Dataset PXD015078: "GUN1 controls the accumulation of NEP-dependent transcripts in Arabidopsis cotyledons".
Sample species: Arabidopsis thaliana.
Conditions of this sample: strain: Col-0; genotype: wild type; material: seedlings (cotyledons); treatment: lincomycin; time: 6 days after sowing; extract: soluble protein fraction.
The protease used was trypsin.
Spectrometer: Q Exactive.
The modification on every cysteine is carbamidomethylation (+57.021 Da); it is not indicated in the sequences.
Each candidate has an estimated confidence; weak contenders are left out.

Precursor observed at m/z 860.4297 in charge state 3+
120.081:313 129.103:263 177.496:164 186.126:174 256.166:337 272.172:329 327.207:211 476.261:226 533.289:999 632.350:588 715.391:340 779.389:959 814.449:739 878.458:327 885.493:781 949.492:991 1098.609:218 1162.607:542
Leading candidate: GVVATTDAVEGCTGVNVAVM[+15.9949]VGGFPR
Confidence in the match: probable
Precursor error: +5.9 ppm
Matched intensity: 87%
Cleavages seen: 10 of 25
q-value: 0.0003
Order not shown by the fragments: G1-V3, T5-V15, N16-V17, G23-F24, P25-R26
What each peak is: 272.172 = y(2)+ +PR; 476.261 = y(4)+ +GF; 533.289 = y(5)+ +G; 632.350 = y(6)+ +V; 779.389 = y(7)+ +M[+15.9949]; 878.458 = y(8)+ +V; 949.492 = y(9)+ +A; 1162.607 = y(11)+ +NV; 256.166 = b(3)+ +GVV; 327.207 = b(4)+ +A; 715.391 = y(7)-CH4SO+; 885.493 = y(9)-CH4SO+; 1098.609 = y(11)-CH4SO+; 129.103 = a(2)+; 120.081 = imm(F)